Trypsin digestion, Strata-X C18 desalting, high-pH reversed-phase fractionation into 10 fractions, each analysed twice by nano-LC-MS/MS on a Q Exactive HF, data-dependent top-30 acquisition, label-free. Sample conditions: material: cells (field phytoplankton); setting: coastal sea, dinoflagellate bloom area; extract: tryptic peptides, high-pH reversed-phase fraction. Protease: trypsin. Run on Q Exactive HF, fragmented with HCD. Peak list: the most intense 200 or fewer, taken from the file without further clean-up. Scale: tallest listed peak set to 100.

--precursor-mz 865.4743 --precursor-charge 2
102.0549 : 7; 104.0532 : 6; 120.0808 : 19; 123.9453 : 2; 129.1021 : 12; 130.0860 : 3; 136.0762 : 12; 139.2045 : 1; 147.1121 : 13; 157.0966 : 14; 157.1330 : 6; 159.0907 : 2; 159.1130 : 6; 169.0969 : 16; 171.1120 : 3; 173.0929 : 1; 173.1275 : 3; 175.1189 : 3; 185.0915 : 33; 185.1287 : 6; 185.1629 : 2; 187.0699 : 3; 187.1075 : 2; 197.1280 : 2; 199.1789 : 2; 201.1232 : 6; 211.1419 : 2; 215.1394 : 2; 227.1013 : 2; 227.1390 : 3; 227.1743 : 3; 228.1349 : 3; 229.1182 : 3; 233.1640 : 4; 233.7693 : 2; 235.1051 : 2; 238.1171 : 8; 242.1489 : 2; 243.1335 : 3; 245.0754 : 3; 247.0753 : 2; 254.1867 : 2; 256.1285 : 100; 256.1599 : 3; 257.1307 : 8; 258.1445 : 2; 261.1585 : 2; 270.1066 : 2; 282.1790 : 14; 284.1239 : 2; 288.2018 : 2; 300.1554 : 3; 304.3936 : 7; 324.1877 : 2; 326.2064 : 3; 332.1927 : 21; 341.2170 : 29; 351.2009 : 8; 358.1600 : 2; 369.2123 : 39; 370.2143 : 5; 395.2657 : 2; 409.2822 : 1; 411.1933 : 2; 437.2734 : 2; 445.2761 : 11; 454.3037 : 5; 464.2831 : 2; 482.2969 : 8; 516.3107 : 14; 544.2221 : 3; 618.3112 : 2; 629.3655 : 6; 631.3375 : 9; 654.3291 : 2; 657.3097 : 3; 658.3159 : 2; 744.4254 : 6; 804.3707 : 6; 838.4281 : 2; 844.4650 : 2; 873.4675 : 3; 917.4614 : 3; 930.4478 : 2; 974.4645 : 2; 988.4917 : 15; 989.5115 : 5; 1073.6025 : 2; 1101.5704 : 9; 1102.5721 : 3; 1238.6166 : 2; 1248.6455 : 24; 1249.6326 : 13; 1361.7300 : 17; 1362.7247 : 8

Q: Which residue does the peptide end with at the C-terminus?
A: K, lysine.

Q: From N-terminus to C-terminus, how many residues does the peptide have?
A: The peptide is 16 residues long.

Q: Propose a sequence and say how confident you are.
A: SPAIIFIDELDAIGQK (0.99)

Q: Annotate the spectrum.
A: [(102.05, "immonium E"), (120.08, "immonium F"), (129.10, "y1-H2O"), (130.09, "y1-NH3"), (147.11, "y1"), (157.10, "a2"), (157.13, "internal AI-CO"), (169.10, "internal PA"), (171.11, "internal IG"), (185.09, "b2"), (185.13, "internal AI"), (187.07, "internal DA"), (199.18, "internal II-CO"), (201.12, "internal ID-CO"), (215.14, "internal EL-CO"), (227.17, "internal II"), (228.13, "a3"), (229.12, "internal ID"), (233.16, "internal IF-CO"), (238.12, "b3-H2O"), (242.15, "internal AIG"), (243.13, "internal EL"), (245.08, "internal DE"), (256.13, "b3"), (257.13, "b3 13C"), (258.14, "y2-NH3"), (261.16, "internal IF"), (282.18, "internal PAI"), (300.16, "internal LDA"), (332.19, "y3"), (341.22, "a4"), (351.20, "b4-H2O"), (358.16, "internal IDE"), (369.21, "b4"), (370.21, "b4 13C"), (395.27, "internal PAII"), (445.28, "y4"), (454.30, "a5"), (464.28, "b5-H2O"), (482.30, "b5"), (516.31, "y5"), (629.37, "b6"), (631.34, "y6"), (744.43, "y7"), (873.47, "y8"), (988.49, "y9"), (1101.57, "y10"), (1102.57, "y10 13C"), (1248.65, "y11"), (1361.73, "y12"), (1362.72, "y12 13C")]

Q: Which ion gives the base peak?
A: That's b3 at m/z 256.1285, in other words the first 3 residues (SPA), charge 1+.

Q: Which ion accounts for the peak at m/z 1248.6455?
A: m/z 1248.6455 corresponds to y11, i.e. the last 11 residues (FIDELDAIGQK), charge 1+.

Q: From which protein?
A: ATPase AAA-type core domain-containing protein (PCOR1329_LOCUS49801, A0ABN9UM70, Prorocentrum cordatum), residues 28 to 43.